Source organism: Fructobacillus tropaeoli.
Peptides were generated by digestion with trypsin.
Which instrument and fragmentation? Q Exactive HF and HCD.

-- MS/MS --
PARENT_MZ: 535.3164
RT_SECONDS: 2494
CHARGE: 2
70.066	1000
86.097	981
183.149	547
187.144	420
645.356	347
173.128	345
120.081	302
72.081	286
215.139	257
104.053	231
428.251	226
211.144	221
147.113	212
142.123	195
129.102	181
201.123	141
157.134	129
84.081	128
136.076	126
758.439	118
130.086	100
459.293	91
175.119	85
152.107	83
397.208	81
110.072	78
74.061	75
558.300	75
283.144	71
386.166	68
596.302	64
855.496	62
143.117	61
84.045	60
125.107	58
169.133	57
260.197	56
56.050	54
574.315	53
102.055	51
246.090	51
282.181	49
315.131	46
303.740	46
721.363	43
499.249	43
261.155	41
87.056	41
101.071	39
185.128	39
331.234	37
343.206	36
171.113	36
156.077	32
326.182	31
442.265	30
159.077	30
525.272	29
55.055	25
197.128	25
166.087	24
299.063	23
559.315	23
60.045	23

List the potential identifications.
LTPLADQALK
Probability correct: 0.99

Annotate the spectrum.
immonium P = 70.066; immonium T = 74.061; immonium Q-NH3 = 84.045; immonium K-NH3 = 84.081; immonium L/I = 86.097; immonium Q = 101.071; y_1-H2O = 129.102; y_1-NH3 = 130.086; y_1 = 147.113; internal LA-CO = 157.134; internal PL-CO = 183.149; internal LA = 185.128; a_2 = 187.144; b_2-H2O = 197.128; internal PL = 211.144; b_2 = 215.139; y_2 = 260.197; internal PLA = 282.181; internal ADQ = 315.131; y_3 = 331.234; internal ADQA = 386.166; internal PLAD = 397.208; y_8++ = 428.251; y_4-NH3 = 442.265; y_4 = 459.293; y_5 = 574.315; internal PLADQA = 596.302; y_6 = 645.356; y_7 = 758.439; y_8 = 855.496

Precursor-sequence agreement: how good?
+0.3 ppm, based on a calculated m/z of 535.3162.

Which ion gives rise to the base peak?
The ion immonium P gives the peak at m/z 70.066; it corresponds to the immonium ion of proline.